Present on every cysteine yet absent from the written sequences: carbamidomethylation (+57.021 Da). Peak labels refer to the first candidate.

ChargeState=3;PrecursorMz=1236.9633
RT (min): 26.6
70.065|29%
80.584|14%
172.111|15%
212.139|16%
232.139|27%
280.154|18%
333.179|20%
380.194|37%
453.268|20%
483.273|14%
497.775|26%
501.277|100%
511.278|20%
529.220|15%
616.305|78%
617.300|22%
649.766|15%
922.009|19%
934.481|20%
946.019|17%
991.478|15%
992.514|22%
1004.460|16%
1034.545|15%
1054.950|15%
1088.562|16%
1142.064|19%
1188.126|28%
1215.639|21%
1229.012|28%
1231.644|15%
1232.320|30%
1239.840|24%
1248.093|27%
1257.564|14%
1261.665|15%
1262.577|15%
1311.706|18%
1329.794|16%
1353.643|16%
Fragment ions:
232.139  y2
501.277  y5
616.305  y6
992.514  y19(2+)
483.273  y5-18
380.194  int. EHL
453.268  int. PLLE
70.065  immonium P
Possible sequences:
1. SFFQAAAEHLLPAGATLPLLEAQAATCTLVDPATGR, probability 0.60

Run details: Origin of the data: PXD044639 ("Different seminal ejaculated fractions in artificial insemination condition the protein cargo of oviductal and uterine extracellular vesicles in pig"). The sample material stems from Sus scrofa domesticus. Sample details: strain: Large White x Landrace crossbred sows; time: day 6 after onset of estrus or insemination; method: Agilent 6550 Q-TOF, reversed-phase C18, positive ESI, auto MS/MS. Cleaved with trypsin. Fragmentation mode: CID.